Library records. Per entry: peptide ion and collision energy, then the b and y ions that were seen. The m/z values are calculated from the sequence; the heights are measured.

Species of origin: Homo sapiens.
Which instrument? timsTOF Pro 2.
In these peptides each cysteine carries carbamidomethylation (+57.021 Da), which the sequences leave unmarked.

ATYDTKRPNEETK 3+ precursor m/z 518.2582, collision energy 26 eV
418.717|72 = b7++
501.272|48 = y8++
551.796|56 = y9++
609.310|66 = y10++
690.841|78 = y11++
703.831|100 = b12++
741.365|64 = y12++

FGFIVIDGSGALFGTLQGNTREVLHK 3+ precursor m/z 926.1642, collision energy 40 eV
352.166|69 = b3+
397.256|42 = y3+
465.250|33 = b4+
527.294|36 = y9++
564.318|69 = b5+
677.402|35 = b6+
726.900|38 = y13++
792.429|19 = b7+
849.451|14 = b8+
856.976|50 = y15++
921.005|42 = y17++
936.483|31 = b9+
964.521|34 = y18++
993.032|100 = y19++
993.504|34 = b10+
1050.545|61 = y20++
1064.541|14 = b11+
1107.087|37 = y21++
1156.621|58 = y22++
1213.164|32 = y23++
1286.698|18 = y24++
1315.208|3 = y25++

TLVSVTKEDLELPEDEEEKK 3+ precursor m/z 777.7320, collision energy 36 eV
365.229|18 = b7++
401.239|51 = b4+
500.308|46 = b5+
502.233|96 = y8++
558.775|6 = y9++
608.327|100 = b11++
777.362|36 = y6+
777.917|58 = b14++
906.405|37 = y7+
916.444|38 = y15++
965.978|46 = y16++
1003.458|52 = y8+
1009.494|70 = y17++
1059.028|56 = y18++
1215.647|24 = b11+
1328.731|26 = b12+

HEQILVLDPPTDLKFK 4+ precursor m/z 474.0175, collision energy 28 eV
360.706|53 = b6++
395.167|32 = b3+
424.747|44 = y7++
473.274|100 = y8++
508.251|84 = b4+
535.360|65 = y4+
621.336|31 = b5+
622.338|27 = b11++
650.387|40 = y5+
720.404|38 = b6+
751.435|38 = y6+
848.488|48 = y7+
945.540|46 = y8+
948.515|29 = b8+
1060.567|35 = y9+

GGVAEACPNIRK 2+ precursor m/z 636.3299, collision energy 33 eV
214.119|40 = b3+
285.156|63 = b4+
414.198|55 = b5+
485.235|39 = b6+
530.341|30 = y4+
627.394|87 = y5+
645.266|41 = b7+
787.424|56 = y6+
858.461|34 = y7+
987.504|55 = y8+
1058.541|100 = y9+
1125.547|20 = b11+
1157.609|82 = y10+

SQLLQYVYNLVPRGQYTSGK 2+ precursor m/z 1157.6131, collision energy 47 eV
329.182|100 = b3+
442.266|62 = b4+
570.325|72 = b5+
733.388|53 = b6+
832.456|45 = b7+
896.458|48 = y8+
993.511|63 = y9+
1092.580|27 = y10+
1205.664|19 = y11+
1222.647|28 = b10+
1321.715|52 = b11+
1482.770|60 = y13+

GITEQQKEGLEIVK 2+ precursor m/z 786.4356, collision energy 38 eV
272.160|68 = b3+
359.265|64 = y3+
488.308|83 = y4+
529.262|44 = b5+
657.320|42 = b6+
658.413|79 = y6+
785.415|81 = b7+
787.456|93 = y7+
914.458|100 = b8+
915.551|10 = y8+
971.479|47 = b9+
1043.609|46 = y9+
1084.563|46 = b10+
1171.668|56 = y10+
1213.606|67 = b11+
1300.711|43 = y11+
1326.690|60 = b12+
1401.758|44 = y12+
1425.758|49 = b13+

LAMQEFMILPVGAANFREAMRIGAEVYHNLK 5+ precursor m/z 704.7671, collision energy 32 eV
256.153|21 = y4++
260.197|17 = y2+
316.169|37 = b3+
337.685|12 = y5++
374.240|27 = y3+
387.219|20 = y6++
444.228|39 = b4+
451.740|16 = y7++
487.259|16 = y8++
511.299|35 = y4+
515.769|18 = y9++
572.311|15 = y10++
573.270|83 = b5+
650.362|15 = y11++
674.362|43 = y5+
715.882|11 = y12++
720.339|100 = b6+
751.401|25 = y13++
773.430|21 = y6+
815.922|9 = y14++
851.379|98 = b7+
893.973|11 = y15++
902.473|7 = y7+
945.492|11 = b17++
964.463|68 = b8+
967.507|7 = y16++
973.510|9 = y8+
1010.013|15 = b18++
1024.528|17 = y17++
1030.532|10 = y9+
1045.532|12 = b19++
1060.047|12 = y18++
1077.547|15 = b9+
1095.565|10 = y19++
1124.076|29 = y20++
1143.616|1 = y10+
1173.610|15 = y21++
1174.600|14 = b10+
1189.103|13 = b21++
1222.137|26 = y22++
1274.155|7 = b23++
1278.679|23 = y23++
1299.717|6 = y11+
1335.221|8 = y24++
1400.741|4 = y25++

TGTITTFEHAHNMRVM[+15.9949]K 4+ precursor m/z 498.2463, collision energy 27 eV
260.124|29 = b3+
466.234|62 = y7++
501.752|39 = y8++
570.282|39 = y9++
634.803|44 = y10++
680.358|22 = y5+
708.337|35 = y11++
758.861|49 = y12++
794.401|20 = y6+
809.385|100 = y13++
865.927|33 = y14++
931.460|37 = y7+
1002.497|15 = y8+

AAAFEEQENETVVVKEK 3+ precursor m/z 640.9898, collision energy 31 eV
214.119|9 = b3+
301.697|36 = y5++
404.250|35 = y3+
490.230|14 = b5+
503.319|77 = y4+
523.298|36 = y9++
587.819|42 = y10++
602.387|33 = y5+
619.272|28 = b6+
651.849|35 = y11++
701.456|31 = y6+
716.370|39 = y12++
747.331|44 = b7+
780.891|86 = y13++
802.503|37 = y7+
823.407|40 = b15++
854.425|56 = y14++
876.373|25 = b8+
889.944|55 = y15++
925.463|100 = y16++
931.546|20 = y8+
990.416|26 = b9+
1045.589|11 = y9+
1174.631|37 = y10+
1220.507|7 = b11+
1302.690|25 = y11+
1431.733|27 = y12+